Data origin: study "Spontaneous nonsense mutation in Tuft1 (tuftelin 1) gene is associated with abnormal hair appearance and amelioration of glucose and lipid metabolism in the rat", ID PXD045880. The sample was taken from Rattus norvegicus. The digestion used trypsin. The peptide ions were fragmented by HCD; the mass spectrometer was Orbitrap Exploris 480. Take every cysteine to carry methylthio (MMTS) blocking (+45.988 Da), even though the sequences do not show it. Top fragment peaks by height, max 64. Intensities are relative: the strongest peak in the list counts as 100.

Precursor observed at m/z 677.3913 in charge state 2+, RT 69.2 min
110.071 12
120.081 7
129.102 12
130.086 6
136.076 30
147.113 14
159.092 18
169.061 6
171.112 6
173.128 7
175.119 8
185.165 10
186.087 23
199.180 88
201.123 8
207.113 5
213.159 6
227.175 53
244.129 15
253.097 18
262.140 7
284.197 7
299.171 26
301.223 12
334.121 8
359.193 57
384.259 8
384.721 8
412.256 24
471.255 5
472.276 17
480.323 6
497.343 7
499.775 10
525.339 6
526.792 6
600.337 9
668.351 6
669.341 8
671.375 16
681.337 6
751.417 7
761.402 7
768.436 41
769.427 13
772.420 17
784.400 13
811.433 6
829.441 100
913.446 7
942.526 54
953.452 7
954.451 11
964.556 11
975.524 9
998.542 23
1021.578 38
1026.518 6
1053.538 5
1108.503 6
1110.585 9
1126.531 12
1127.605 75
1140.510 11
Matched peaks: 129.102 [y1-H2O]; 130.086 [y1-NH3]; 147.113 [y1]; 171.112 [int(LG)]; 186.087 [int(GQ)]; 199.180 [a2]; 227.175 [b2]; 244.129 [y2-H2O]; 262.140 [y2]; 284.197 [b3]; 299.171 [int(LGQ)]; 359.193 [y3]; 384.259 [a4]; 412.256 [b4]; 472.276 [y4]; 497.343 [a5]; 525.339 [b5]; 526.792 [y10-H2O^2+]; 600.337 [y5]; 671.375 [y6]; 772.420 [y7]; 811.433 [y8-H2O]; 829.441 [y8]; 942.526 [y9]; 1110.585 [y11-NH3]; 1127.605 [y11]
Possible sequences:
1. LLGQLGTAQLPDK 0.99
Chemical formula: C60H104N16O19 | Theoretical neutral mass: 1352.7664 Da | Mass error: +1.2 ppm | Explained intensity: 61% | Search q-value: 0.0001 | Stretches of unproven order: none